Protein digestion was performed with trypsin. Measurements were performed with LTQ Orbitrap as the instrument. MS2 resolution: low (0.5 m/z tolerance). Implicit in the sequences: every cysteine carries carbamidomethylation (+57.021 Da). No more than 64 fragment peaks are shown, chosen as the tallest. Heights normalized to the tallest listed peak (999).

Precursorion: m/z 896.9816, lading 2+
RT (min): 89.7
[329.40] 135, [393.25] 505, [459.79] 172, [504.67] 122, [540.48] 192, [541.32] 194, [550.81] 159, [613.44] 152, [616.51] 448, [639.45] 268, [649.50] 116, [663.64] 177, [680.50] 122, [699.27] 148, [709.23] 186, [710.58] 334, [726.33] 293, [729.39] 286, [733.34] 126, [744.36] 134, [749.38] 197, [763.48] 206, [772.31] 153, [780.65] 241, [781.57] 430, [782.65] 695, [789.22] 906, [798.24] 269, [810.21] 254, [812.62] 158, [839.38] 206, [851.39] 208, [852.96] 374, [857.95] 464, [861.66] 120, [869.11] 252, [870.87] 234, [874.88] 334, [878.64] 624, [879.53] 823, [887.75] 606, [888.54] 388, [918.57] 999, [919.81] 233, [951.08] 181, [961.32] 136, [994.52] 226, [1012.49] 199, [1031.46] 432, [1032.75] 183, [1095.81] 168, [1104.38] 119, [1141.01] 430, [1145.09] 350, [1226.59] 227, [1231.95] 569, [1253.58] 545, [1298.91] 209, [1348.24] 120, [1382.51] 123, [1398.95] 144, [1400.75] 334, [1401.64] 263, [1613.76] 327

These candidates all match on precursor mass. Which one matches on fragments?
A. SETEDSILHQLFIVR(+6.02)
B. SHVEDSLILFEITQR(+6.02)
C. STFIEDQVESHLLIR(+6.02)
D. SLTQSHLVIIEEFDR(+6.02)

Pick A, SETEDSILHQLFIVR(+6.02).

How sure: 99%
Identified fragments:
- 393.25: y3
- 459.79: y7(2+)
- 540.48: y4
- 616.51: y10(2+)
- 649.50: b6
- 744.36: b7-H2O
- 763.48: y6-H2O
- 781.57: y6
- 789.22: y13(2+)
- 887.75: precursor-H2O(2+)
- 918.57: y7
- 994.52: b9-H2O
- 1012.49: b9
- 1031.46: y8
- 1145.09: y9
- 1231.95: y10
- 1253.58: b11
- 1400.75: b12
- 1401.64: b12 iso1